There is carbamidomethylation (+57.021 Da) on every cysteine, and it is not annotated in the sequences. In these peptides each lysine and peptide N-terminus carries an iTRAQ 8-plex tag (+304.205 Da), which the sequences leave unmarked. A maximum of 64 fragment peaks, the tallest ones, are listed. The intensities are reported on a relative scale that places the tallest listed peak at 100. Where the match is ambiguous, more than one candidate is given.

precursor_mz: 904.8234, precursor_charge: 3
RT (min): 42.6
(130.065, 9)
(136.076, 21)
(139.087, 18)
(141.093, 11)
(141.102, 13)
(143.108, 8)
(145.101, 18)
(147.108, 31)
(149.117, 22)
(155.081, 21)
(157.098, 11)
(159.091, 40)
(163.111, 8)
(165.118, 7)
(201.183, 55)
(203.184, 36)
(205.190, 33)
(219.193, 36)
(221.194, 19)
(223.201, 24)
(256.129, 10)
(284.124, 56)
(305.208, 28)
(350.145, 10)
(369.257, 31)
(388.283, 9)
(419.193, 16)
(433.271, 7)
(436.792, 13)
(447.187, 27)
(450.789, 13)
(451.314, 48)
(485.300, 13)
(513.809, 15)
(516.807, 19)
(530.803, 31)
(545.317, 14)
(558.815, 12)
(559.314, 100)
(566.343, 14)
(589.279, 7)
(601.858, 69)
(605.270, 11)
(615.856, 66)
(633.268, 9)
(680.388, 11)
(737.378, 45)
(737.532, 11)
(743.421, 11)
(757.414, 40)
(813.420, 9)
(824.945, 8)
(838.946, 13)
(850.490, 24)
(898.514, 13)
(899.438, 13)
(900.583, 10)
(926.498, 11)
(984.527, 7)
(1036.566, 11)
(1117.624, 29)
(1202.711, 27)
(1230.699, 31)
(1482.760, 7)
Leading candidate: KYCGIPGEYWLGNDK (almost certain)
Mods: only the fixed ones
Molecular formula: C103[13C]21H190N29[15N]3O33S
Calculated monoisotopic mass: 2711.4509 Da
Precursor error: -0.9 ppm
Explained intensity: 45%
Cleavages seen: 11 of 14
Protein: Fibrinogen beta chain (FGB, A0A452ENA3)
Precursor neutral mass: 2711.448 Da
Order taken from the database: P6-E8, L11-G12
Assigned peaks: 136.076 = imm. Y, 159.091 = imm. W, 284.124 = internal PGE, 369.257 = b1++, 447.187 = internal PGEY, 450.789 = b2++, 451.314 = y1, 530.803 = b3++, 559.314 = b4++, 566.343 = y2, 615.856 = b5++, 680.388 = y3, 757.414 = b8++, 838.946 = b9++, 850.490 = y5, 1036.566 = y6, 1117.624 = b4, 1202.711 = a5, 1230.699 = b5, 1482.760 = y10

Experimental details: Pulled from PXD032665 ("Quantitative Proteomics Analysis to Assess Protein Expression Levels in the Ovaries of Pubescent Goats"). Sample from Capra hircus. Conditions of this sample: strain: Anhui white goat; material: ovary; itraq mix: prepubertal and pubertal ovaries. Protease for the digest: trypsin. For these measurements the instrument was Q Exactive HF.